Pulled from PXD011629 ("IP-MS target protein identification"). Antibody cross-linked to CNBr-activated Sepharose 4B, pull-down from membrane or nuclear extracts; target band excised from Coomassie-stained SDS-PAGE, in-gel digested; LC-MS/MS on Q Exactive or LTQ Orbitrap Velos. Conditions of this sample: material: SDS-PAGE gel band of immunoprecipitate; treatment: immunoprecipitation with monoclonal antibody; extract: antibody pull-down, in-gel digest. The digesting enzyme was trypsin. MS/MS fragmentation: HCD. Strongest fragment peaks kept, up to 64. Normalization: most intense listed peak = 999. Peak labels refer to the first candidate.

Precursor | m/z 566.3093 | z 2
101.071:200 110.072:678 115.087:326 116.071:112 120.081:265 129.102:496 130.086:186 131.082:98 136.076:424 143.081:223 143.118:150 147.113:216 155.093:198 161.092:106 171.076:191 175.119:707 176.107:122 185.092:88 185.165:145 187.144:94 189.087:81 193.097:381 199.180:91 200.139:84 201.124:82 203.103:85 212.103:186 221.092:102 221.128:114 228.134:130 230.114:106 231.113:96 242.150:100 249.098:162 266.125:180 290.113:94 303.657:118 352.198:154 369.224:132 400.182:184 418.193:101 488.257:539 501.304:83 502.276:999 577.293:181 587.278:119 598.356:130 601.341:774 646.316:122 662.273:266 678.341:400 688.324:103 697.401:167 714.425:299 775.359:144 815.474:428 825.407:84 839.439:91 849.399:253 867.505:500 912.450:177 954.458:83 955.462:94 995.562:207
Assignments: 175.119 y1; 488.257 y4; 601.341 y5; 714.425 y6; 815.474 y7; 189.087 b2; 418.193 b4; 697.401 y6-NH3; 171.076 b2-H2O; 400.182 b4-H2O; 161.092 a2; 101.071 Imm-Q
Candidates:
#1 STQTILGQQR 99%
Monoisotopic mass: 1130.6044 Da | Error: -0.3 ppm | Explained intensity: 27% | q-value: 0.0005 | Neutral mass: 1130.604 Da